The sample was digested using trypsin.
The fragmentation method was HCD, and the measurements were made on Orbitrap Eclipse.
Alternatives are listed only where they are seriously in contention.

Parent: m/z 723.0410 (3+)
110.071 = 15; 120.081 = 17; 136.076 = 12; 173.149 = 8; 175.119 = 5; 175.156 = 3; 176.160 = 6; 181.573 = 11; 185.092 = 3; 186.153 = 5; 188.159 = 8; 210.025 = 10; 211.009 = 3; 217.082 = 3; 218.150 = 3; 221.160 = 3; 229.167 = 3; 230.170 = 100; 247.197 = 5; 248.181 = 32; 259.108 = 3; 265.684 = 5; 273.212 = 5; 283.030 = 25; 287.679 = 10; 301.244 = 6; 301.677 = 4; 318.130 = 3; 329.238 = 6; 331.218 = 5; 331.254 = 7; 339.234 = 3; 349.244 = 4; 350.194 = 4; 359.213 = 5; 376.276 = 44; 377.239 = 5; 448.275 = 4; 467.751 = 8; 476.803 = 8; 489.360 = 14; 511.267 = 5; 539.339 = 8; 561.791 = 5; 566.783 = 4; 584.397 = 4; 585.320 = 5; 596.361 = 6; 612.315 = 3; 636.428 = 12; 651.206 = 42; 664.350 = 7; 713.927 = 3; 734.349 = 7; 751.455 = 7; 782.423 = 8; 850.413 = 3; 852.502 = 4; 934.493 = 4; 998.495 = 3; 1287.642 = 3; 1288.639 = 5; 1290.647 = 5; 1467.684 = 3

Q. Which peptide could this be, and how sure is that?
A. [TMT6plex]-TRDM[Oxidation]GGYSTTTDFIK[TMT6plex]
Posterior probability: 99%
Next best: none in contention

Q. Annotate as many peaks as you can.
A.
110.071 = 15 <n/a>; 120.081 = 17 <F immonium>; 136.076 = 12 <Y immonium>; 173.149 = 8 <n/a>; 175.119 = 5 <n/a>; 175.156 = 3 <n/a>; 176.160 = 6 <n/a>; 181.573 = 11 <n/a>; 185.092 = 3 <n/a>; 186.153 = 5 <n/a>; 188.159 = 8 <n/a>; 210.025 = 10 <n/a>; 211.009 = 3 <n/a>; 217.082 = 3 <n/a>; 218.150 = 3 <n/a>; 221.160 = 3 <n/a>; 229.167 = 3 <n/a>; 230.170 = 100 <intact tag>; 247.197 = 5 <n/a>; 248.181 = 32 <n/a>; 259.108 = 3 <n/a>; 265.684 = 5 <n/a>; 273.212 = 5 <n/a>; 283.030 = 25 <n/a>; 287.679 = 10 <n/a>; 301.244 = 6 <n/a>; 301.677 = 4 <b3++>; 318.130 = 3 <int. TTD>; 329.238 = 6 <n/a>; 331.218 = 5 <b1>; 331.254 = 7 <n/a>; 339.234 = 3 <n/a>; 349.244 = 4 <n/a>; 350.194 = 4 <n/a>; 359.213 = 5 <n/a>; 376.276 = 44 <y1>; 377.239 = 5 <n/a>; 448.275 = 4 <n/a>; 467.751 = 8 <n/a>; 476.803 = 8 <n/a>; 489.360 = 14 <y2>; 511.267 = 5 <n/a>; 539.339 = 8 <n/a>; 561.791 = 5 <n/a>; 566.783 = 4 <n/a>; 584.397 = 4 <n/a>; 585.320 = 5 <b3-NH3>; 596.361 = 6 <n/a>; 612.315 = 3 <n/a>; 636.428 = 12 <y3>; 651.206 = 42 <n/a>; 664.350 = 7 <n/a>; 713.927 = 3 <n/a>; 734.349 = 7 <n/a>; 751.455 = 7 <y4>; 782.423 = 8 <n/a>; 850.413 = 3 <n/a>; 852.502 = 4 <y5>; 934.493 = 4 <n/a>; 998.495 = 3 <n/a>; 1287.642 = 3 <n/a>; 1288.639 = 5 <n/a>; 1290.647 = 5 <n/a>; 1467.684 = 3 <b12-CH4SO>

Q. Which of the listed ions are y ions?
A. y1, y2, y3, y4 and y5.